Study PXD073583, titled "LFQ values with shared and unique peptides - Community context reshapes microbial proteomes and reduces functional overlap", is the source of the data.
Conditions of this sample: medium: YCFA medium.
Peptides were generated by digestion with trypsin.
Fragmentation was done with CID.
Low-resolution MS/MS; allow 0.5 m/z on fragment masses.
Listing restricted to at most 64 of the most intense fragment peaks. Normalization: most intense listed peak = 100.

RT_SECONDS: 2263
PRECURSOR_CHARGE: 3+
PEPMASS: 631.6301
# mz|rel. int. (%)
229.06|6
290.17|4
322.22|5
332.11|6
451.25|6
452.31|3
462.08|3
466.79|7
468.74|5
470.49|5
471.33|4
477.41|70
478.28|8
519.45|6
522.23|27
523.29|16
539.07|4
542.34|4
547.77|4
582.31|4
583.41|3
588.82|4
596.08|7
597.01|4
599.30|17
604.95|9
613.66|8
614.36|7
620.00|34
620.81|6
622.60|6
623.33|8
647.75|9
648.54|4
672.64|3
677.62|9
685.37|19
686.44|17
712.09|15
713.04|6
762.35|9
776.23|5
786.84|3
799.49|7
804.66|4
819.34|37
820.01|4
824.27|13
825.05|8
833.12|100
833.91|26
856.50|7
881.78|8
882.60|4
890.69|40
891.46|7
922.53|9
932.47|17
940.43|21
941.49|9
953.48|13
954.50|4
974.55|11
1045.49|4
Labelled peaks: 322.22 [y2], 451.25 [y3], 522.23 [y4], 685.37 [y5], 799.49 [y6], 856.50 [y7], 953.48 [y8], 477.41 [y8^2], 647.75 [y11^2], 712.09 [y12^2], 833.12 [y15^2], 890.69 [y16^2], 229.06 [b2], 940.43 [b9], 547.77 [b11^2], 604.95 [b12^2], 582.31 [b6-NH3], 599.30 [b6 or y10^2], 941.49 [b9 iso1], 954.50 [y8 iso1]
Top hit: IDGGQKPDEPGNYAEFR
Confidence: firm, 99%
PTMs: none
Theoretical neutral mass: 1891.8701 Da
Intensity explained: 51%
Bonds covered: 11 of 16
From protein: Biotin carboxylase (SAMN02745229_03166, A0A1M6BJ44)
Residues: 444-460
Protein's organism: Butyrivibrio fibrisolvens
Measured neutral mass: 1891.868 Da